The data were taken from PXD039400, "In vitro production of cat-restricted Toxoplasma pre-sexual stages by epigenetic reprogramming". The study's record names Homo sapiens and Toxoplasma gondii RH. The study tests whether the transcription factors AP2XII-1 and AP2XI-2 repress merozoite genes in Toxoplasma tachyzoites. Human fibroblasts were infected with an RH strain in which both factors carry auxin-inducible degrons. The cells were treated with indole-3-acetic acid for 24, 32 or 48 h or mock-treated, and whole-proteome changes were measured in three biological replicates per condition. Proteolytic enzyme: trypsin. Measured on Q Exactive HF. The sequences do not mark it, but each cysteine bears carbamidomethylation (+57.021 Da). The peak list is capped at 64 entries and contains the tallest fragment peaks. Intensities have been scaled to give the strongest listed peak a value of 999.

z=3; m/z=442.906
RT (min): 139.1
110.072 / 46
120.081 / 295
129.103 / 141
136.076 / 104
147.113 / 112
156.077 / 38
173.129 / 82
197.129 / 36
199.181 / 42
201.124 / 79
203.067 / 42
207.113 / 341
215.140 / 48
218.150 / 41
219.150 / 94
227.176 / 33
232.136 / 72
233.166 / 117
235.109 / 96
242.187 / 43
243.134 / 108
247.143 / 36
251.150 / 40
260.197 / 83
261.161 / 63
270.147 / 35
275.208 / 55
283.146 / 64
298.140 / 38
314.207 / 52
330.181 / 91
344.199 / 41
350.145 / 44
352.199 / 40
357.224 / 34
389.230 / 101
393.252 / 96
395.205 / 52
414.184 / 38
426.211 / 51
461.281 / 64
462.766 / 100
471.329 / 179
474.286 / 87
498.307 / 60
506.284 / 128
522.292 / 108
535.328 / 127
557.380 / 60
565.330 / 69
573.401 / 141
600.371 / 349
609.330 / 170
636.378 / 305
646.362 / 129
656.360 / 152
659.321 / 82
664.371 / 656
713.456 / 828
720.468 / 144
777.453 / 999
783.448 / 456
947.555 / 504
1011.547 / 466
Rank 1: DSISFLEM[+15.9949]LKK
Conf.: confident, 99%
Modifications: oxidation on M8
Elemental formula: C59H99N13O19S
Monoisotopic mass: 1325.6901 Da
Explained intensity: 57%
Residues the ladder does not order: D1-S2, M8-L9
What each peak is:
ion	m/z
F immonium	120.081
y1-H2O	129.103
y1	147.113
b2	203.067
y2	275.208
b3-H2O	298.140
y6(2+)	389.230
y7(2+)	462.766
y4-CH4SO	471.329
y8-CH4SO(2+)	474.286
y8(2+)	506.284
y4	535.328
y5-CH4SO	600.371
y5-H2O	646.362
y5	664.371
y6-CH4SO	713.456
y6	777.453
y8-CH4SO	947.555
y8	1011.547